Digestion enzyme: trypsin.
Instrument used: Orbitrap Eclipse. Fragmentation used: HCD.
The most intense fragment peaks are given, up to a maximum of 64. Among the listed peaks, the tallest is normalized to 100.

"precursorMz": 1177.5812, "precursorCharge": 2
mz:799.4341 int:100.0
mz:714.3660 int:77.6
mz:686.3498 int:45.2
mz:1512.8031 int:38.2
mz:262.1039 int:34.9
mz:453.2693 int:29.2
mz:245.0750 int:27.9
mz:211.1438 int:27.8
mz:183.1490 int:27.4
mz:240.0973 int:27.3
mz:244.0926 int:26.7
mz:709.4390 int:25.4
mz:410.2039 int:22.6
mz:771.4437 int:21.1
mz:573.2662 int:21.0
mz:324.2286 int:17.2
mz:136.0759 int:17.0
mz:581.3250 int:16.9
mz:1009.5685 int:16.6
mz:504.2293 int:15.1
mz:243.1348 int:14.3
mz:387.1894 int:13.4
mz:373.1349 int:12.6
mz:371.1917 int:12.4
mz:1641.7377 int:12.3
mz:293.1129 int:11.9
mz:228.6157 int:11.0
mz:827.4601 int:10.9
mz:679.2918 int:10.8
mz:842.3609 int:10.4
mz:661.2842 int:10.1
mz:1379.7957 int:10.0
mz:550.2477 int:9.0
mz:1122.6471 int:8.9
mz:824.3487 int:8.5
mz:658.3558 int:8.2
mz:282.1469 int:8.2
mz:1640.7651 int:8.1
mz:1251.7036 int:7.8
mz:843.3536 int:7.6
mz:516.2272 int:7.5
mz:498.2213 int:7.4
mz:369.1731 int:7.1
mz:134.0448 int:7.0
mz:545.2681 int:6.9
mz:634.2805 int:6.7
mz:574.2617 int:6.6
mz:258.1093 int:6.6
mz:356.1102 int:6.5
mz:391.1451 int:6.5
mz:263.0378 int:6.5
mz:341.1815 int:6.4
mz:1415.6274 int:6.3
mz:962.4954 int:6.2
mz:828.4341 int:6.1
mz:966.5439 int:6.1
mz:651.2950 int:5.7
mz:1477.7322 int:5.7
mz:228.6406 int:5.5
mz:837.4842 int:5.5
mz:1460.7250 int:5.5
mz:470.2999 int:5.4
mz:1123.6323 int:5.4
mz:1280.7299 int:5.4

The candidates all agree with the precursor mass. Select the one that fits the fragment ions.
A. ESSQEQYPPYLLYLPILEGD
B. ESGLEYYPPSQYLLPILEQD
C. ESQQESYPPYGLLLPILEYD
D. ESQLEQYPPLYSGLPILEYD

B, namely ESGLEYYPPSQYLLPILEQD.

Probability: 0.99
Fragment ions:
y6: 714.3660
internal PPSQYL: 686.3498
y13: 1512.8031
y2: 262.1039
internal PILE: 453.2693
y2-NH3: 245.0750
y2-H2O: 244.0926
internal PPSQ: 410.2039
internal PPSQY: 573.2662
internal LLP: 324.2286
imm Y: 136.0759
internal PILEQ: 581.3250
y4: 504.2293
b4: 387.1894
y3-H2O: 373.1349
internal LEQ: 371.1917
y7: 827.4601
b6: 679.2918
b7: 842.3609
b6-H2O: 661.2842
b7-H2O: 824.3487
internal PPS: 282.1469
b14: 1640.7651
b5: 516.2272
b5-H2O: 498.2213
b4-H2O: 369.1731
y1: 134.0448
y3: 391.1451
a6: 651.2950